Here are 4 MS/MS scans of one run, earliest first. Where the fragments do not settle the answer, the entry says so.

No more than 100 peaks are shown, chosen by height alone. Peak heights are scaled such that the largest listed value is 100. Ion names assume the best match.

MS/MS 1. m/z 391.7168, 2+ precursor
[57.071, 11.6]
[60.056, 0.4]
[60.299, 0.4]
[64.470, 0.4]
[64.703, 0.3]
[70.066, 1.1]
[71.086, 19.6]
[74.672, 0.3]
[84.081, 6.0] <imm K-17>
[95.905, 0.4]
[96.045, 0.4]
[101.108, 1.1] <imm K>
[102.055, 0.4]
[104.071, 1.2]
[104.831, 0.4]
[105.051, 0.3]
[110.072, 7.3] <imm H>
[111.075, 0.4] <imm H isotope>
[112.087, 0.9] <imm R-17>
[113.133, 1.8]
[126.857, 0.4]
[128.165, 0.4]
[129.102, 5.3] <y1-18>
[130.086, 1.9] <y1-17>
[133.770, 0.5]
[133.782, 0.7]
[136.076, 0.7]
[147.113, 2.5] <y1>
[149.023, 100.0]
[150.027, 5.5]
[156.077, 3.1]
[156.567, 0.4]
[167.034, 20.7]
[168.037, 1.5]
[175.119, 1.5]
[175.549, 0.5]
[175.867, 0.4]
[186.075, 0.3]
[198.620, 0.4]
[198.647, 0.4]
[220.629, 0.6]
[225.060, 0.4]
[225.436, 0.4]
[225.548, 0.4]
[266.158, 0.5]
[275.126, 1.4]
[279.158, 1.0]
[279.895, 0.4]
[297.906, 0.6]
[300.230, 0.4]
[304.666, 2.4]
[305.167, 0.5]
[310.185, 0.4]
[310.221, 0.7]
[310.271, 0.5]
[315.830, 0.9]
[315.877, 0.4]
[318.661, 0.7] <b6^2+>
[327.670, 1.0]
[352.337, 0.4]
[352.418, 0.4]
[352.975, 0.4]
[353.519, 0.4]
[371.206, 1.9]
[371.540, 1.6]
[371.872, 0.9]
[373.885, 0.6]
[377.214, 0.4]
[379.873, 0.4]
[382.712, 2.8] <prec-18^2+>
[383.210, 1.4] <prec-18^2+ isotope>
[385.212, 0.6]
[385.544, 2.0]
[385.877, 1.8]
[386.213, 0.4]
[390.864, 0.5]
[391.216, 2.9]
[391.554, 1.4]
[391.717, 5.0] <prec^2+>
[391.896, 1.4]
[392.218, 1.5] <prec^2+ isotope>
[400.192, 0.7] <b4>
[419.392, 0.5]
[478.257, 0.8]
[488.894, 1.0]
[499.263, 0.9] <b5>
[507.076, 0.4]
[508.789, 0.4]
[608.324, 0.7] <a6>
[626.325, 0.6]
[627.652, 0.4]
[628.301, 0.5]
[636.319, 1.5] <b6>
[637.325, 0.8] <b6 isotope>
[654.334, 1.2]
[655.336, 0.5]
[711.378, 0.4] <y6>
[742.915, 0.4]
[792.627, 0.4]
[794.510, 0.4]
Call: AGDRVHK
Confidence: 60%
Not ruled out: none

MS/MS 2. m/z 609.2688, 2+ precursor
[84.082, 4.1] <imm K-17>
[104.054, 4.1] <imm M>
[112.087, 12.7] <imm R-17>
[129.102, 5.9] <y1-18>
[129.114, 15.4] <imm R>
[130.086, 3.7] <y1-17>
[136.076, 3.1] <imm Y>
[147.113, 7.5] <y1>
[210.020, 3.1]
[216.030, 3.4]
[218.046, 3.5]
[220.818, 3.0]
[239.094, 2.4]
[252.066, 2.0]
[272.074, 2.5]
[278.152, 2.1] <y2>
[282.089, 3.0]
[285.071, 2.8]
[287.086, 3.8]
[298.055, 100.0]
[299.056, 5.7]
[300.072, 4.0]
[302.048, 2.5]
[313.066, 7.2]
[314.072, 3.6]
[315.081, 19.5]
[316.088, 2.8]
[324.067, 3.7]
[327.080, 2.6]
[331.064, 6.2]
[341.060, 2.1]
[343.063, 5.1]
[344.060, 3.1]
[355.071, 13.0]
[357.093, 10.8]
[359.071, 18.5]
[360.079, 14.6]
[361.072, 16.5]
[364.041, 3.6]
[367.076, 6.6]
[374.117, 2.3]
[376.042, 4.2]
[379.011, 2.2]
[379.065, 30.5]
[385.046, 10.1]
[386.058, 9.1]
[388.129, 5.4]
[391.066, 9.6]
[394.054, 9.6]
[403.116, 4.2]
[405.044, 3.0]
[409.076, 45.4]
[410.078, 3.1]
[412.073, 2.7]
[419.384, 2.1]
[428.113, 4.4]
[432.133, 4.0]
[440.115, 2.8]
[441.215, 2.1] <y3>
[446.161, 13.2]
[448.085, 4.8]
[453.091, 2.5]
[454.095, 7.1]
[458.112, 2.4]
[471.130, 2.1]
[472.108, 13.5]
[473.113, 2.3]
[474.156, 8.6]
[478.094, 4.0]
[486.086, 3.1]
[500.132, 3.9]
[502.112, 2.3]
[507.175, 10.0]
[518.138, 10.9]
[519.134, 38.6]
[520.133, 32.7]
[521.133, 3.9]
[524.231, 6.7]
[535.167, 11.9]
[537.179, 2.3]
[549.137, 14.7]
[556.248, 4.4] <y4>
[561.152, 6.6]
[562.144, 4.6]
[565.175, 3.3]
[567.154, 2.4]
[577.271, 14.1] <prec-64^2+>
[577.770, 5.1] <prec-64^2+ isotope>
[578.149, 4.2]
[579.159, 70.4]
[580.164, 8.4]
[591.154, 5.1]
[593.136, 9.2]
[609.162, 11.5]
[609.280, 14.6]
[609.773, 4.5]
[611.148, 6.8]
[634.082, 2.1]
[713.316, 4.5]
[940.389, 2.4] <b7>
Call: TM(ox)RQEDYMK
Confidence: 90%
Not ruled out: none

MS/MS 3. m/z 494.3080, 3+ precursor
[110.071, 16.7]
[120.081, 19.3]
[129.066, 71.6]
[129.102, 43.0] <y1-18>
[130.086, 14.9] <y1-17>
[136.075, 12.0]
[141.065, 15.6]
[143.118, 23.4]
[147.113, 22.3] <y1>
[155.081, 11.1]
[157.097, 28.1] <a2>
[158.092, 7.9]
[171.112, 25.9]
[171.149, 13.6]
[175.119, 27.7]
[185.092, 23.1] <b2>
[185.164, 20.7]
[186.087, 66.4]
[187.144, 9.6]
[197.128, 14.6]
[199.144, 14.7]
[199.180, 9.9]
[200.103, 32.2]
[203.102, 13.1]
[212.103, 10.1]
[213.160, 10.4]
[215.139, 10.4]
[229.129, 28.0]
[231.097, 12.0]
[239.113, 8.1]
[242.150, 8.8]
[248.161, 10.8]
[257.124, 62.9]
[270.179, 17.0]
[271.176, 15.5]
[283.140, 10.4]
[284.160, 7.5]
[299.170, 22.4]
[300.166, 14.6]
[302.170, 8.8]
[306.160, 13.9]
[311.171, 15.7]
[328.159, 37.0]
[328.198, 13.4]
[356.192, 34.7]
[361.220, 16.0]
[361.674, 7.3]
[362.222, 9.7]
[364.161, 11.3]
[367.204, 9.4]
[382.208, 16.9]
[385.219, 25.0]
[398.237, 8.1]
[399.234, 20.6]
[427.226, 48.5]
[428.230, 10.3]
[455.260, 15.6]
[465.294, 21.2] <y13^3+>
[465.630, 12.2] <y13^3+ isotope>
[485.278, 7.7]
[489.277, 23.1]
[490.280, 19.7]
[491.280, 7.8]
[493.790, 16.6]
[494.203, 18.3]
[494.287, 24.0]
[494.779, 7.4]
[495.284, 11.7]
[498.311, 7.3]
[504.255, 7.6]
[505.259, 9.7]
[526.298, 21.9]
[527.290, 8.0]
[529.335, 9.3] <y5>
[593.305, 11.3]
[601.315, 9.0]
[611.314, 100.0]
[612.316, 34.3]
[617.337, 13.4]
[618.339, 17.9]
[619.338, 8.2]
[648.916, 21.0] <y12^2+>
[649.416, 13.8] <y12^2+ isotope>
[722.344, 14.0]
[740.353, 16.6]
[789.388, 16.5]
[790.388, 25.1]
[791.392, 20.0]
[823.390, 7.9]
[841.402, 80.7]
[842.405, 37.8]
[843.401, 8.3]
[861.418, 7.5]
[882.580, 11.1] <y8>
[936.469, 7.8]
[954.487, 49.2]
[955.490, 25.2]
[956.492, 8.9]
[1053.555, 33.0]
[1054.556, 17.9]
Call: SPSTLLPKKPTAIK
Confidence: 90%
Not ruled out: none
Another precursor seems to contribute: FREALGDAQQSVR/3 at m/z 492.92, with y1 (175.119), y3 (361.220), y4 (489.277), b4 (504.255), b5 (617.337), b7 (789.388)

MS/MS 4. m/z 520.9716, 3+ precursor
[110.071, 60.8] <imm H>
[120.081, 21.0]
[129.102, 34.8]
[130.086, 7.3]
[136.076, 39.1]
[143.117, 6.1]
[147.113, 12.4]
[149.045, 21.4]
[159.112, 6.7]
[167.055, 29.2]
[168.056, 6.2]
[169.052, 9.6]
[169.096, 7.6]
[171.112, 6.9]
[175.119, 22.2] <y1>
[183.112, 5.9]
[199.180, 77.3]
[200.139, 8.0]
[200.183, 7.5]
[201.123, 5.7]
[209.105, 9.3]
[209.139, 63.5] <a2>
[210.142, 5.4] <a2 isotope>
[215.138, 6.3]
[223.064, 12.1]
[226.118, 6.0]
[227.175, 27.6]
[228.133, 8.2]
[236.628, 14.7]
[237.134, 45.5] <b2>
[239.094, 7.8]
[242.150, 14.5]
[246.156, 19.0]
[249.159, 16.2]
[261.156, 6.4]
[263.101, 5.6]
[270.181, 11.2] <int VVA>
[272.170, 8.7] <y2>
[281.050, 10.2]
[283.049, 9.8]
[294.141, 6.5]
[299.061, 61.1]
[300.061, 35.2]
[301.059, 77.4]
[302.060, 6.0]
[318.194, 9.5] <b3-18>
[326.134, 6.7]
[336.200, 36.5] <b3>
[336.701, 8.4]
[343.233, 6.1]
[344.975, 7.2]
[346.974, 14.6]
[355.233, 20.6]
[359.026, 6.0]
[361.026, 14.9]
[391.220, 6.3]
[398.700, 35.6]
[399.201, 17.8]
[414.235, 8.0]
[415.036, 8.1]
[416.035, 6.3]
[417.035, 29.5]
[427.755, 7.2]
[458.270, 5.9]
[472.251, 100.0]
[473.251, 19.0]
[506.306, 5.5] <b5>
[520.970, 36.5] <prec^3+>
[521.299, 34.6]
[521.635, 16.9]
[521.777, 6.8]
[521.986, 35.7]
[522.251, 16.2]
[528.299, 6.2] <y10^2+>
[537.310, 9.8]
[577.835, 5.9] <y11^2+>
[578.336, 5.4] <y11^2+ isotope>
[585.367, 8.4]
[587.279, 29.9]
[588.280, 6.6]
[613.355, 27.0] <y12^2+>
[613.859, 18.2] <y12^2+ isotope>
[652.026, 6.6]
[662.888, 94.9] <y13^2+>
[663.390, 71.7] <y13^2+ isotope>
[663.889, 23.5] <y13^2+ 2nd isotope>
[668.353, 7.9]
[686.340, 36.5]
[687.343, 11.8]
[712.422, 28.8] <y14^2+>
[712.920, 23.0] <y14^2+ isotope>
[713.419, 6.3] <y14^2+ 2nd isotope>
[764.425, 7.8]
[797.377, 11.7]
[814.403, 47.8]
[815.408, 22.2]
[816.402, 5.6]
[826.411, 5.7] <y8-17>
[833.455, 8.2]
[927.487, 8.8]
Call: HVVAVVLGDVGRSPR
Confidence: 99%
Not ruled out: none
Another precursor seems to contribute: LLQVDPEAR/2 at m/z 520.79, with b2 (227.175), y2 (246.156), b3 (355.233), y4 (472.251), y5 (587.279), y7 (814.403), y8 (927.487)

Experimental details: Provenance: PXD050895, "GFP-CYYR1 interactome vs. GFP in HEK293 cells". The sample derives from Homo sapiens. Sample details: strain: HEK293; material: cell lysate; extract: GFP-Trap affinity pull-down. Peptides were produced with trypsin as the protease. Fragmentation: HCD; instrument: Q Exactive HF-X.